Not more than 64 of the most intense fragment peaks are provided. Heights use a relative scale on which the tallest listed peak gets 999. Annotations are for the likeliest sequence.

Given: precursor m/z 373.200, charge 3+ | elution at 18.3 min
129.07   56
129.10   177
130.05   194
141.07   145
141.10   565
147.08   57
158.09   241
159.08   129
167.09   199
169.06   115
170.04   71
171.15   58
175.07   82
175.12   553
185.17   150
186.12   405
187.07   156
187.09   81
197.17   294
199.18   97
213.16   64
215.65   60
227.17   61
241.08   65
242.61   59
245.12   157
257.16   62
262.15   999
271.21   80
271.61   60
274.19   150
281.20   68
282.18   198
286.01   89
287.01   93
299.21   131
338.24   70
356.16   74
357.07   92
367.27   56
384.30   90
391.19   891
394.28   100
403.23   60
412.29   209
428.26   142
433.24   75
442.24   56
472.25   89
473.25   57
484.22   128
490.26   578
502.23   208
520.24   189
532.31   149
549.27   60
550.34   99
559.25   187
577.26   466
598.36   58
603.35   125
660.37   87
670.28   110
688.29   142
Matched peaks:
141.10 b2-H2O 2+
158.09 y1-NH3
159.08 int. EG-CO
169.06 int. EG-H2O
175.12 y1
186.12 b1
187.07 int. EG
187.09 y3-H2O 2+
199.18 int. LL-CO
227.17 int. LL
245.12 y2-NH3
262.15 y2
271.21 a2
281.20 b2-H2O
282.18 b2-NH3
299.21 b2
384.30 a3
391.19 y3
394.28 b3-H2O
412.29 b3
502.23 y4-H2O
520.24 y4
559.25 y5-H2O
577.26 y5
598.36 b5
688.29 y6-H2O
Proposed sequence: (cam)-KLLEGEESR
P(correct): 80%
Alternative assignments: K(cam)LLEGEESR (5%)
Localization is not certain.

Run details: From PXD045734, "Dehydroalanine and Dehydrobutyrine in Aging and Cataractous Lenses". Species sampled: Homo sapiens. Sample details: material: lens fiber cells; extract: urea-insoluble fraction. enzyme=trypsin. Instrument and fragmentation method: Q Exactive, HCD.